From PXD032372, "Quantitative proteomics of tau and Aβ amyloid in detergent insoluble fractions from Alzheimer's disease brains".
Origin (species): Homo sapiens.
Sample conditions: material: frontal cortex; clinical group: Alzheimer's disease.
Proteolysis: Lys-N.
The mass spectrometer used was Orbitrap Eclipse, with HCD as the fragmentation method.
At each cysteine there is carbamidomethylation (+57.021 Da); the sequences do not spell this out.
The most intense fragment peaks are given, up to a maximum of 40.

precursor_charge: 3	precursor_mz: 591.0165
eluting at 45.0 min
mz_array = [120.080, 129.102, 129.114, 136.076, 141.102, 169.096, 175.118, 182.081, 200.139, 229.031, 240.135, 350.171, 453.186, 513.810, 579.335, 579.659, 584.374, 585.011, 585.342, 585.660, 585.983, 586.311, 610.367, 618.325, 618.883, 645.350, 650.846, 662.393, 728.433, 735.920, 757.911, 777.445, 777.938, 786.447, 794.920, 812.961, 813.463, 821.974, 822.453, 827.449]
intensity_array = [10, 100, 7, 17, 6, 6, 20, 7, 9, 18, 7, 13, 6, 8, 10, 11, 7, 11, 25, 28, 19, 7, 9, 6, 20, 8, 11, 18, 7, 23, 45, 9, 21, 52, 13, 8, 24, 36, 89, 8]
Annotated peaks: 175.118 [y1 +R]; 584.374 [y4 +PRR]; 513.810 [y8(2+)]; 618.883 [y10(2+) +PI]; 662.393 [y11(2+) +S]; 735.920 [y12(2+) +F]; 786.447 [y13(2+) +T]; 821.974 [y14(2+) +A]; 200.139 [b2 +KA]; 610.367 [y10-17(2+)]; 777.445 [y13-18(2+)]; 777.938 [y13-17(2+)]; 812.961 [y14-18(2+)]; 813.463 [y14-17(2+)]; 585.011 [prec-18(3+)]; 585.342 [prec-17(3+)]; 120.080 [F immonium]; 129.114 [R immonium]
Top hit: KATFSPIVTLEPRRR
Estimated confidence: 99%
PTMs: none | Chemical formula: C79H135N25O21 | Intensity explained: 42% | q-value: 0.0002 | Source protein: Ankyrin-2 (ANK2, Q01484) | Taxon: Homo sapiens | Order not shown by the fragments: P6-I7, V8-E11, P12-R14